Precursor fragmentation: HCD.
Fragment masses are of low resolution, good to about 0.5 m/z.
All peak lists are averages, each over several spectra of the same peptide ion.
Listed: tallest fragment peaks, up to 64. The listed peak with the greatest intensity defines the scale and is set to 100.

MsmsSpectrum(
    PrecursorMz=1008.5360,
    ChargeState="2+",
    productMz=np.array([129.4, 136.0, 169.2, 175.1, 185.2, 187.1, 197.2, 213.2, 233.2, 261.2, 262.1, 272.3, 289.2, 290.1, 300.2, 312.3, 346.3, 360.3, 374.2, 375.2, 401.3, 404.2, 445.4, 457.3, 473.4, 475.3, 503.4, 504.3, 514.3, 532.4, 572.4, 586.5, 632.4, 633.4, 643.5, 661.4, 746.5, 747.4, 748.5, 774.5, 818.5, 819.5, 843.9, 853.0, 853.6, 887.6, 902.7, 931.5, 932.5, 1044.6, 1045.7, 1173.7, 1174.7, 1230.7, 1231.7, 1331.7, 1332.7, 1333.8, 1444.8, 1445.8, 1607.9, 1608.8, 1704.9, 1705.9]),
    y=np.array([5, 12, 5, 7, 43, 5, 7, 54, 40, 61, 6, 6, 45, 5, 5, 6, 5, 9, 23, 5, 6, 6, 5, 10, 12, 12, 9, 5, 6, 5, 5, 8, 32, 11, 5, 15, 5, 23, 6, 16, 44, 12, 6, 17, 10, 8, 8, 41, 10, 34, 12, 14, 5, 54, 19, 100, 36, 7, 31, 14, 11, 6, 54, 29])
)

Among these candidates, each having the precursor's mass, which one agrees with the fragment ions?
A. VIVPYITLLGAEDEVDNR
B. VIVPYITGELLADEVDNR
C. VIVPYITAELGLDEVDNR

B fits best. For the b and y ions, the match counts are 16 for A, 21 for B and 16 for C.

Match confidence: almost certain, 99%
Identified fragments: 136.0 = Y immonium | 175.1 = y1 | 185.2 = a2 | 213.2 = b2 | 272.3 = y2-NH3 | 289.2 = y2 | 312.3 = b3 | 404.2 = y3 | 503.4 = y4 | 572.4 = b5 | 632.4 = y5 | 633.4 = y5 isotope | 747.4 = y6 | 748.5 = y6 isotope | 818.5 = y7 | 819.5 = y7 isotope | 843.9 = y15-H2O(2+) | 853.0 = y15(2+) | 902.7 = y16(2+) | 931.5 = y8 | 932.5 = y8 isotope | 1044.6 = y9 | 1045.7 = y9 isotope | 1173.7 = y10 | 1174.7 = y10 isotope | 1230.7 = y11 | 1231.7 = y11 isotope | 1331.7 = y12 | 1332.7 = y12 isotope | 1444.8 = y13 | 1445.8 = y13 isotope | 1607.9 = y14 | 1608.8 = y14 isotope | 1704.9 = y15 | 1705.9 = y15 isotope